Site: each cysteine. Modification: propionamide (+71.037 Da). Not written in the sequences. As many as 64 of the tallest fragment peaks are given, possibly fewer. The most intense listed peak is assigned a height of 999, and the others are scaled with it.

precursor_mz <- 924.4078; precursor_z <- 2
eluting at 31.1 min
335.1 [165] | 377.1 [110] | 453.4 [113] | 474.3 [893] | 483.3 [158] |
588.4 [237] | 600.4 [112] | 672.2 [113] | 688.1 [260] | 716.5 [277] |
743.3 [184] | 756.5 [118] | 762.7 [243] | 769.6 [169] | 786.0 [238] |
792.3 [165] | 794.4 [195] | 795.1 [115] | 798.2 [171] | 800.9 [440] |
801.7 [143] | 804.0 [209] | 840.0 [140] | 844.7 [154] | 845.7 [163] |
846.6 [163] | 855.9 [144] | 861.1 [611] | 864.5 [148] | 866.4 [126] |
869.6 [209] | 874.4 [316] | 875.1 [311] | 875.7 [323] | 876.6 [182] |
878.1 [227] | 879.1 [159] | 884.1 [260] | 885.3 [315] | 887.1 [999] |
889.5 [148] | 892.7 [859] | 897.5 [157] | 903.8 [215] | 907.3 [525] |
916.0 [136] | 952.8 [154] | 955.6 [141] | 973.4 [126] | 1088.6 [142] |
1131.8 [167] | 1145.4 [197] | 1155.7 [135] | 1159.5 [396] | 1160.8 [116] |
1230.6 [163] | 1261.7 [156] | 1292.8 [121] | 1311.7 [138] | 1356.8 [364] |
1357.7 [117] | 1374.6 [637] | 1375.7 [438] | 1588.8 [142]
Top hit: M[Oxidation]IGQATAADQEKNPEGDG
Estimated confidence: 0.99
Elemental formula: C73H118N22O32S
Monoisotopic mass: 1846.8003 Da
Intensity explained: 38%
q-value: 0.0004
Protein match: Protein AF1q (MLLT11, Q13015)
Protein positions: 48-65
Precursor neutral mass: 1846.801 Da
Fragment matches: 377.1 [y4]; 474.3 [y5]; 588.4 [y6]; 716.5 [y7]; 973.4 [y9]; 1088.6 [y10]; 1159.5 [y11]; 1230.6 [y12]; 794.4 [y16^2]; 1374.6 [b13]; 688.1 [b13^2]; 800.9 [b15^2]; 887.1 [b17^2]; 600.4 [b6-H2O]; 743.3 [b8-NH3]; 1356.8 [b13-H2O]; 1375.7 [b13 M+1]

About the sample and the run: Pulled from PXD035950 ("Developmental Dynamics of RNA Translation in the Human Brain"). The sample under study is from Homo sapiens. Sample conditions: material: neurons. Cleaved with trypsin. The spectra come from LTQ Orbitrap Velos, and fragmentation was by CID. Low-resolution MS/MS; allow 0.5 m/z on fragment masses.